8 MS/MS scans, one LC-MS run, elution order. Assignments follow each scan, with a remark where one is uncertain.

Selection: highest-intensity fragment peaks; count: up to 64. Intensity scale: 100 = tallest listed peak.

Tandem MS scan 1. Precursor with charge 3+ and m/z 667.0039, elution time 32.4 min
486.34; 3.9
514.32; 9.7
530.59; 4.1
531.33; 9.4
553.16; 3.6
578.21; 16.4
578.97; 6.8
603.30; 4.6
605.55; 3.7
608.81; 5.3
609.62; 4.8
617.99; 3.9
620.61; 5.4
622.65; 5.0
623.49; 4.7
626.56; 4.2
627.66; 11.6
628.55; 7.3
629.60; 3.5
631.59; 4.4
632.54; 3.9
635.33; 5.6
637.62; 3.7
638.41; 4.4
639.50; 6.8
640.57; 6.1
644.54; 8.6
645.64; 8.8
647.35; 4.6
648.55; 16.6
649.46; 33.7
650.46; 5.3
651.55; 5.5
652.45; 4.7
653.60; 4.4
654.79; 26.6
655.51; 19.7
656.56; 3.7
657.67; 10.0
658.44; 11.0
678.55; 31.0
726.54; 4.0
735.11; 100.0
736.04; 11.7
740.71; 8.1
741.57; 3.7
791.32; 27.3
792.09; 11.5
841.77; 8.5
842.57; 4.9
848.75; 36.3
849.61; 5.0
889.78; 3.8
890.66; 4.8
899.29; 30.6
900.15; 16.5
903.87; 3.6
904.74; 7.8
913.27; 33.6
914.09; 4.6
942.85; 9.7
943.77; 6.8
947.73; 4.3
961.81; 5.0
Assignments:
y10++: 578.21
y11++: 627.66
y12++: 678.55
y13++: 735.11
y14++: 791.32
y15++: 848.75
y16++: 913.27
b5+: 531.33
Call: SSENILTVHEQ[Deamidated]ANVESLK, probability 0.55; SSENILTVHEQAN[Deamidated]VESLK, probability 0.35
The site of the modification is ambiguous.
From protein: Deoxynucleotidyltransferase terminal-interacting protein 2 (DNTTIP2, Q5QJE6)
Location: 273-290

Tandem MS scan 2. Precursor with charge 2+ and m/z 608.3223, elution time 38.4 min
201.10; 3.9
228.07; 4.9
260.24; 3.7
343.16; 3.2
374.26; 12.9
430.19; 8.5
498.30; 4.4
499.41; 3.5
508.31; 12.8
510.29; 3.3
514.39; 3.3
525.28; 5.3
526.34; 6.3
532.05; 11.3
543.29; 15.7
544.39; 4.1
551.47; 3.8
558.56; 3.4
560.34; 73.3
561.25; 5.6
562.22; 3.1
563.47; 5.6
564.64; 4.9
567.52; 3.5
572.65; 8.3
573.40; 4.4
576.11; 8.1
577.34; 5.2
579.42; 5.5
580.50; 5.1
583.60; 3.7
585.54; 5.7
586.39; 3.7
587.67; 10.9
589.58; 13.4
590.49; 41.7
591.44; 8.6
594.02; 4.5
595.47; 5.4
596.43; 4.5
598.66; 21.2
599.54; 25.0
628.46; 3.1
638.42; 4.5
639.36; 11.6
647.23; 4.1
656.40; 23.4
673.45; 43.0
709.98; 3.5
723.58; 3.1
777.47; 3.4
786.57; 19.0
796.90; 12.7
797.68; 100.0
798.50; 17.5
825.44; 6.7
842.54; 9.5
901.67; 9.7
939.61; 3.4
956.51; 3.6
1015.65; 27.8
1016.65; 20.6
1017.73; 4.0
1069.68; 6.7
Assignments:
y2+: 260.24
y3+: 374.26
y4+: 560.34
y5+: 673.45
y6+: 786.57
y7+: 901.67
y8+: 1015.65
y8++: 508.31
b2+: 201.10
b4+: 430.19
b5+: 543.29
b6+: 656.40
b7+: 842.54
b8+: 956.51
b9+: 1069.68
b5-H2O+: 525.28
b5-NH3+: 526.34
b6-H2O+: 638.42
b6-NH3+: 639.36
b7-NH3+: 825.44
parent-H2O++: 599.54
b5+ 13C: 544.39
y4+ 13C: 561.25
y8+ 13C: 1016.65
Call: AQ[Deamidated]NDLIWNIK, probability 0.98
Formula: C55H86N14O17
Calculated monoisotopic mass: 1214.6295 Da
Intensity explained: 49%
From protein: Poly [ADP-ribose] polymerase 1 (PARP1, P09874)
Location: 240-249

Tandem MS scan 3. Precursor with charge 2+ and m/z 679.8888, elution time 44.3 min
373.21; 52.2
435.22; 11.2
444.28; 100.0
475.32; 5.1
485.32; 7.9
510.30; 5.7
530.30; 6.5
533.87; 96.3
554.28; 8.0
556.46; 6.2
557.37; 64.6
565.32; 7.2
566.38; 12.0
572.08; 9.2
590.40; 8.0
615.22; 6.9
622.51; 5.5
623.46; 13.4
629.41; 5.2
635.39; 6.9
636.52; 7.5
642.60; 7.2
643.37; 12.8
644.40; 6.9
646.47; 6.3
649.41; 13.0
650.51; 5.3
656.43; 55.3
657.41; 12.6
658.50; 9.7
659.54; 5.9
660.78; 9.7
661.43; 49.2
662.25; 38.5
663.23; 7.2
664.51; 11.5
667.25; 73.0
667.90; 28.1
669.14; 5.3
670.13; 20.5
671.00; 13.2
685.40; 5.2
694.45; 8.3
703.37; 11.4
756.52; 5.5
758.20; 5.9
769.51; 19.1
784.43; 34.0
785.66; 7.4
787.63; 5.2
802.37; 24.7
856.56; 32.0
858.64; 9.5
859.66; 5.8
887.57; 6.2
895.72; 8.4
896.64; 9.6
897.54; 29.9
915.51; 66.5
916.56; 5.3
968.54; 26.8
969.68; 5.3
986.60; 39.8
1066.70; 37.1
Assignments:
y3+: 373.21
y4+: 444.28
y5+: 557.37
y6+: 656.43
y7+: 769.51
y8+: 856.56
y10+: 1066.70
y10++: 533.87
b5+: 590.40
b6+: 703.37
b7+: 802.37
b8+: 915.51
b9+: 986.60
b6-H2O+: 685.40
b7-H2O+: 784.43
b8-H2O+: 897.54
b9-H2O+: 968.54
a4+: 475.32
a8+: 887.57
y6+ 13C: 657.41
b8+ 13C: 916.56
Call: Q[Deamidated]YPISLVLAPTR, probability 0.99
Formula: C63H103N15O18
Calculated monoisotopic mass: 1357.7606 Da
Intensity explained: 59%

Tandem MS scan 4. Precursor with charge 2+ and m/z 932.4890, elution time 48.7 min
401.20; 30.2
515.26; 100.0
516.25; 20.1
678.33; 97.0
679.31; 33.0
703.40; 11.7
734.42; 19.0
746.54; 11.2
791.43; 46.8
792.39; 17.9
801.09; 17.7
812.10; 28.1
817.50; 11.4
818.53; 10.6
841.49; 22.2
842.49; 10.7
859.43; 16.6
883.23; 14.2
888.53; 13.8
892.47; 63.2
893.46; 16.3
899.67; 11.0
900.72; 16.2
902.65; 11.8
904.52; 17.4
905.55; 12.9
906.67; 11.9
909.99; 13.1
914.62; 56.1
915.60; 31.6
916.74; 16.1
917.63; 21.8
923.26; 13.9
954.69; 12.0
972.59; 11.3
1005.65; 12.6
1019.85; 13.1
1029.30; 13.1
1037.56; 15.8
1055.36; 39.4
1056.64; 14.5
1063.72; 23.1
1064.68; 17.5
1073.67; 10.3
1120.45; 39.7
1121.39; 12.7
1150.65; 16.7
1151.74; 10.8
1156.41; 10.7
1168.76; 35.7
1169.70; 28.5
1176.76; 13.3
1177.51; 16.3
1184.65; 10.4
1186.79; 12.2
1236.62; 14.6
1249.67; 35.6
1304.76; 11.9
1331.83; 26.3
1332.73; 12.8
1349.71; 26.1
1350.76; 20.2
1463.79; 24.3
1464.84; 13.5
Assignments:
y3+: 401.20
y4+: 515.26
y5+: 678.33
y6+: 791.43
y7+: 892.47
y8+: 1005.65
y9+: 1120.45
y10+: 1249.67
b8+: 859.43
b9+: 972.59
b10+: 1073.67
b11+: 1186.79
b12+: 1349.71
b13+: 1463.79
b8-H2O+: 841.49
b10-NH3+: 1056.64
y4+ 13C: 516.25
y5+ 13C: 679.31
y6+ 13C: 792.39
b8-H2O+ 13C: 842.49
y7+ 13C: 893.46
y9+ 13C: 1121.39
b12+ 13C: 1350.76
b13+ 13C: 1464.84
Call: ITISSLQ[Deamidated]DLTLYNPER, probability 0.98
Formula: C82H134N20O29
Calculated monoisotopic mass: 1862.9626 Da
Intensity explained: 50%
From protein: Insulin-like growth factor 2 mRNA-binding protein 1 (IGF2BP1, Q9NZI8)
Location: 310-325

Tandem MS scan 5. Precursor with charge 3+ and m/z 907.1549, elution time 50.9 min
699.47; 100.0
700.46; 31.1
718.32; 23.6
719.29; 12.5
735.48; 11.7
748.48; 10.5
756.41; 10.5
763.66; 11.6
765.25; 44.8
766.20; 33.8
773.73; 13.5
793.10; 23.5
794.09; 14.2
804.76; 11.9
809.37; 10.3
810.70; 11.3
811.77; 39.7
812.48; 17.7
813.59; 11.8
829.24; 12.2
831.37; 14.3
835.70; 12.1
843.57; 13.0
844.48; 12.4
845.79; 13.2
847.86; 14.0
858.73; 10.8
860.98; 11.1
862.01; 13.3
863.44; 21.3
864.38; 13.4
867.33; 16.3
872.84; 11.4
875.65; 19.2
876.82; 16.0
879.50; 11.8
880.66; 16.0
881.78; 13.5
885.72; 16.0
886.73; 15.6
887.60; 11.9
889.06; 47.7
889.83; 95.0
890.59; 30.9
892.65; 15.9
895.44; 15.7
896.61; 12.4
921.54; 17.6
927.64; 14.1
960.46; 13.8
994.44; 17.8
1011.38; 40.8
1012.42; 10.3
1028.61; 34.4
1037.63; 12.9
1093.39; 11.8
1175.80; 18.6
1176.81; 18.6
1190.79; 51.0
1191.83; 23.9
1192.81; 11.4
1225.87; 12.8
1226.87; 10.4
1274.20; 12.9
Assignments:
y6+: 699.47
y7+: 812.48
y8+: 927.64
y9+: 1028.61
y10+: 1175.80
y14++: 765.25
y16++: 863.44
y24++: 1225.87
b11+: 994.44
b13+: 1190.79
b21++: 1011.38
y6+ 13C: 700.46
y7+ 13C: 813.59
b13+ 13C: 1191.83
Call: AVVPPTGPGM[Oxidation]APVPTGVFTDIPISNIR, probability 0.70; AVVPPTGP[Oxidation]GMAPVPTGVFTDIPISNIR, probability 0.15
The site of the modification is ambiguous.
From protein: Dihydrolipoyllysine-residue acetyltransferase component of pyruvate dehydrogenase complex, mitochondrial (DLAT, P10515)
Location: 403-429

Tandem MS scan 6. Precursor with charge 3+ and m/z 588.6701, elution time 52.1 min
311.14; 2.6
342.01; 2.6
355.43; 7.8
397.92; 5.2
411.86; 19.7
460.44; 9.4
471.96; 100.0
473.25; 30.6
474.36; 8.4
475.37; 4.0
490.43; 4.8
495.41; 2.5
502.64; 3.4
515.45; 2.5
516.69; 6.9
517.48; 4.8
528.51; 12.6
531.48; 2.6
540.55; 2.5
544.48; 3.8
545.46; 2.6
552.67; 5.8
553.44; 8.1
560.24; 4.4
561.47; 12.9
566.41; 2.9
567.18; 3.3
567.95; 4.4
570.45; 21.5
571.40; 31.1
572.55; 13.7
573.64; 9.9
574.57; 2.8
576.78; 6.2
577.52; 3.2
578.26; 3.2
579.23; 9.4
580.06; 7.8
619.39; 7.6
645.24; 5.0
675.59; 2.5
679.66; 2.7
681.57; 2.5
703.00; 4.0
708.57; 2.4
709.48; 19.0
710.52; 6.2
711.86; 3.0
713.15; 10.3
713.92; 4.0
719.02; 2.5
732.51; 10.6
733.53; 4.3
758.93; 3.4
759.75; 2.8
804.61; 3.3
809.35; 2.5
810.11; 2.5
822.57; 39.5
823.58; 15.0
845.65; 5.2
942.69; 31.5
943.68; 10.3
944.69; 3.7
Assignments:
y4+: 490.43
y5+: 619.39
y6+: 732.51
y7+: 845.65
y8+: 942.69
y8++: 471.96
y9++: 528.51
b4+: 495.41
b6+: 709.48
b7+: 822.57
b7++: 411.86
b8++: 460.44
b6+ 13C: 710.52
y6+ 13C: 733.53
b7+ 13C: 823.58
y8+ 13C: 943.68
Call: M[Oxidation]PLHTIIPLLQ[Deamidated]ELTK, probability 0.75; MPLH[Oxidation]TIIPLLQ[Deamidated]ELTK, probability 0.20
The site of the modification is ambiguous.
From protein: WD repeat-containing protein 43 (WDR43, Q15061)
Location: 497-511

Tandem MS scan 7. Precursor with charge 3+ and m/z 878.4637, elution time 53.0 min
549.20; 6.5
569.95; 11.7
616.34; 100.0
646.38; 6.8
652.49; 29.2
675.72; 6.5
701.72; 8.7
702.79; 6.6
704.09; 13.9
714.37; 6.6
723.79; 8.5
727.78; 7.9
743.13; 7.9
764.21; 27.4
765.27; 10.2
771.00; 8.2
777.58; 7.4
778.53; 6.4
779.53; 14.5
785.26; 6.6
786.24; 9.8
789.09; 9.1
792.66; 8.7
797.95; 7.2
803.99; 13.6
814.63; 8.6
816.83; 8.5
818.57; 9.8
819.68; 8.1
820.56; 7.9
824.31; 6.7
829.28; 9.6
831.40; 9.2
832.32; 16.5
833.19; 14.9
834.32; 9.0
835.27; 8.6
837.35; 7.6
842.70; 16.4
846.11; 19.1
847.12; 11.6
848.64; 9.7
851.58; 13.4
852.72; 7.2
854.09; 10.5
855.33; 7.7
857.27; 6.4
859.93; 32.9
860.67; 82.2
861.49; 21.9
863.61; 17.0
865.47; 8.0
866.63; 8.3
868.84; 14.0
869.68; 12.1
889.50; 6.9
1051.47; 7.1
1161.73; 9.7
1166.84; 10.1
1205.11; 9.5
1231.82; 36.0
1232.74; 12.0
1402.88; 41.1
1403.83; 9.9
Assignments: no assignments
Call: unidentified

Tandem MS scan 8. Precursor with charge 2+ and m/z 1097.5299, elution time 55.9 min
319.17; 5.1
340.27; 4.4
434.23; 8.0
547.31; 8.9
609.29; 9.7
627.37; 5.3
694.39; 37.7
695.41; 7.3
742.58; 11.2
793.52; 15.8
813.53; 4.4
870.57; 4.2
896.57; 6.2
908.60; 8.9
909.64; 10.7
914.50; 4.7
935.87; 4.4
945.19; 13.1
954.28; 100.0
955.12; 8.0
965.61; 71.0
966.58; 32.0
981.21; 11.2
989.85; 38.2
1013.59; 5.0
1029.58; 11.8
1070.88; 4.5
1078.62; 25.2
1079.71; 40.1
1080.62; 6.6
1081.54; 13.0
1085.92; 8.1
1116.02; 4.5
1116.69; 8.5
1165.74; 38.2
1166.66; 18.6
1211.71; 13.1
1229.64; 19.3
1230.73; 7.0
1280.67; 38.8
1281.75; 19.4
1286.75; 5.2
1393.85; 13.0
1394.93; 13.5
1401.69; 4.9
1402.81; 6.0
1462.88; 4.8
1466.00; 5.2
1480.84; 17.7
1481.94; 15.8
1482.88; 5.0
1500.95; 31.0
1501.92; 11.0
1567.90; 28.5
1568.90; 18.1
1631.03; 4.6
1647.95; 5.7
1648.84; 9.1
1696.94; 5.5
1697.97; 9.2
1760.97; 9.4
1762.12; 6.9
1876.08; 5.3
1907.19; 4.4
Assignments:
y3+: 319.17
y4+: 434.23
y5+: 547.31
y6+: 694.39
y7+: 793.52
y8+: 908.60
y9+: 965.61
y10+: 1078.62
y11+: 1165.74
y12+: 1280.67
y13+: 1393.85
y14+: 1480.84
y15+: 1567.90
y16+: 1696.94
y18+: 1907.19
y18++: 954.28
y19++: 989.85
b6+: 627.37
b9+: 914.50
b10+: 1029.58
b11+: 1116.69
b12+: 1229.64
b13+: 1286.75
b14+: 1401.69
b15+: 1500.95
b16+: 1647.95
b17+: 1760.97
b18+: 1876.08
y14-H2O+: 1462.88
y18-H2O++: 945.19
b6-H2O+: 609.29
b9-H2O+: 896.57
b12-H2O+: 1211.71
y6+ 13C: 695.41
y9+ 13C: 966.58
y11+ 13C: 1166.66
b12+ 13C: 1230.73
y12+ 13C: 1281.75
y13+ 13C: 1394.93
y14+ 13C: 1481.94
b15+ 13C: 1501.92
y15+ 13C: 1568.90
b17+ 13C: 1762.12
Call: SQ[Deamidated]APLESSLDSLGDVFLDSGR, probability 0.80

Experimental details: The biological material was derived from Homo sapiens. Sample conditions: strain: HEK293T; material: cells; treatment: bait: MALAT1-targeting guide RNA; method: CARPID proximity labelling, LC-MS/MS. The digesting enzyme was trypsin. Expect fragment mass errors of up to 0.5 m/z.